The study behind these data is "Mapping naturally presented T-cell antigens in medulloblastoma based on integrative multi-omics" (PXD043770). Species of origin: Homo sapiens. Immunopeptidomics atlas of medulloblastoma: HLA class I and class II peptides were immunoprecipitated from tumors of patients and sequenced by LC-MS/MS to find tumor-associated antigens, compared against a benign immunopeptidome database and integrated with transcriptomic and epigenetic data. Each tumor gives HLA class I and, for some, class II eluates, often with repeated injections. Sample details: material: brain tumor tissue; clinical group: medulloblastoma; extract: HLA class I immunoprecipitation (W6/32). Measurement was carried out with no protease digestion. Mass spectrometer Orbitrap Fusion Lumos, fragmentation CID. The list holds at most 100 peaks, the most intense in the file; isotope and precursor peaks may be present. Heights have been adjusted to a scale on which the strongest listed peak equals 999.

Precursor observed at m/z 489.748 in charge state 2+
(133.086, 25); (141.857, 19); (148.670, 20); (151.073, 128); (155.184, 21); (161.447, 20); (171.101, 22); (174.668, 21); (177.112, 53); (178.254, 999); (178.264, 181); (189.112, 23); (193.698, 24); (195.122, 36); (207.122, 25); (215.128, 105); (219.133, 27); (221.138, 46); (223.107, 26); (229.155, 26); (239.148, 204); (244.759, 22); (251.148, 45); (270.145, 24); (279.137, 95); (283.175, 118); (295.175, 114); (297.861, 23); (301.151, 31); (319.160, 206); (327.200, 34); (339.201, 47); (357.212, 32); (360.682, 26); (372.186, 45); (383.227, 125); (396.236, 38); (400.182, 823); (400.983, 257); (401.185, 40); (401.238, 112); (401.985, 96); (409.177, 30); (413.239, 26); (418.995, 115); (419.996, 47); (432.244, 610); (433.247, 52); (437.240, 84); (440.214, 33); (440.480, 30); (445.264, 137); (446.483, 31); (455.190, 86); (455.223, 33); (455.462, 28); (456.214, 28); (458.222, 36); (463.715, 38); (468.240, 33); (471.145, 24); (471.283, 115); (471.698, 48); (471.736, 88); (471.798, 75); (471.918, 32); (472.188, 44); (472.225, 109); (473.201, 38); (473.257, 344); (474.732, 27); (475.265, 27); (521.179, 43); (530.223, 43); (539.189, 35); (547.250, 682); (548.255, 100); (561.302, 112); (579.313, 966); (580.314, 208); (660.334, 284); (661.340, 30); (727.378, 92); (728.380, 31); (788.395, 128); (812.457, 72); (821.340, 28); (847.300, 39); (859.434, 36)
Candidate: GENVFLQAT [99%]
Modified residues: none; Elemental formula: C43H67N11O15; Calculated monoisotopic mass: 977.4818 Da; Cleavages seen: 5 of 8; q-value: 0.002; Organism: Homo sapiens; Observed mass: 977.481 Da
Peak annotations: 301.151 y3-H2O; 319.160 y3; 372.186 a4; 400.182 b4; 401.185 b4 isotope; 432.244 y4; 433.247 y4 isotope; 530.223 b5-NH3; 547.250 b5; 548.255 b5 isotope; 561.302 y5-H2O; 579.313 y5; 580.314 y5 isotope; 660.334 b6; 661.340 b6 isotope; 788.395 b7; 859.434 b8